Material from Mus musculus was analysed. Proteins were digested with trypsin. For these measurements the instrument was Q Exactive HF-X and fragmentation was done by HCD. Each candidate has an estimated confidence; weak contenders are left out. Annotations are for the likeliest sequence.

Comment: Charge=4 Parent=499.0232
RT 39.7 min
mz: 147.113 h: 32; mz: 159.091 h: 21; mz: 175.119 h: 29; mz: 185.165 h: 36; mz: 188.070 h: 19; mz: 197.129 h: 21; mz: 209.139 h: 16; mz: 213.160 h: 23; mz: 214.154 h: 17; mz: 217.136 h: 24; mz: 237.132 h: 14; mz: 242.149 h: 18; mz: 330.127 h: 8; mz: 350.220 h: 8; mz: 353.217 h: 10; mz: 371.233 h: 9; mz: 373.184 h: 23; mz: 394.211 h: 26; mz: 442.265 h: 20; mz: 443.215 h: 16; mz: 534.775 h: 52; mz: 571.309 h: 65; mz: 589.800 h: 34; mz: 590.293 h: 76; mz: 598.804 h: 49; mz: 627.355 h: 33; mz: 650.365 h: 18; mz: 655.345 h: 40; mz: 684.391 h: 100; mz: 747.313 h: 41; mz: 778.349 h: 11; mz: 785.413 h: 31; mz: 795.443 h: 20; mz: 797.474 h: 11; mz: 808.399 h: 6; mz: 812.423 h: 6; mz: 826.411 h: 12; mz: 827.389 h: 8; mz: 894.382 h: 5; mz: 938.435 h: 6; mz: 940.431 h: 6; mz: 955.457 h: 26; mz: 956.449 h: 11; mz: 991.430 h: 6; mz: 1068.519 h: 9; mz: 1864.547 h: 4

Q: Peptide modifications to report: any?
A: None to report.

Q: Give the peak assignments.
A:
mz,ion
147.11,y1
826.41,y6
955.46,y7
534.78,y8(2+)
598.80,y9(2+)
655.35,y10(2+)
442.27,b4
571.31,b5
684.39,b6
797.47,b7
795.44,b13(2+)
808.40,y6-18
938.44,y7-17
589.80,y9-18(2+)
590.29,y9-17(2+)
353.22,b3-18
214.15,int(LQ-28)
242.15,int(LQ)
330.13,int(EAE)
443.22,int(LEAE)

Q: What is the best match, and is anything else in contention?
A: KLEAELLQIEERHQEK (0.99)

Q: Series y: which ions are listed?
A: y1, y6, y7, y8, y9 and y10.

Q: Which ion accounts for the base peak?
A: The peak at m/z 684.391 is the ion b6, which here means the first 6 residues (KLEAEL), charge 1+.